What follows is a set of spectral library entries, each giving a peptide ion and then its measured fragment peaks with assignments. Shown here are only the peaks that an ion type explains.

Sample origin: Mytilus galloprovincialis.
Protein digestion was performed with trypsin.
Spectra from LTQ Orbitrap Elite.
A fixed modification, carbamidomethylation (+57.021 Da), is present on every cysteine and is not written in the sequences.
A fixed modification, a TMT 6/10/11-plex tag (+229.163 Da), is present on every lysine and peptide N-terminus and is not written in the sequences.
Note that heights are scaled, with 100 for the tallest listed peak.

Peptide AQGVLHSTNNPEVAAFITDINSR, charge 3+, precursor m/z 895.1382
110.071   44 = immonium H
120.081   7 = immonium F
175.119   6 = y1
199.108   5 = internal-PE-28
227.102   7 = internal-PE
230.170   12 = tag ion
326.171   5 = internal-PEV
359.167   4 = y3-17
486.287   17 = b3
489.278   26 = y4
557.361   17 = a4
585.356   50 = b4
670.445   7 = a5
698.440   100 = b5
705.352   13 = y6
807.505   8 = a6
818.437   9 = y7
835.496   19 = b6
922.531   7 = b7
965.505   24 = y8
1036.542   33 = y9
1107.579   57 = y10
1137.618   11 = b9
1206.644   42 = y11
1251.659   8 = b10
1335.691   12 = y12
1415.714   4 = y13-17
1432.741   71 = y13
Est. probability: 99%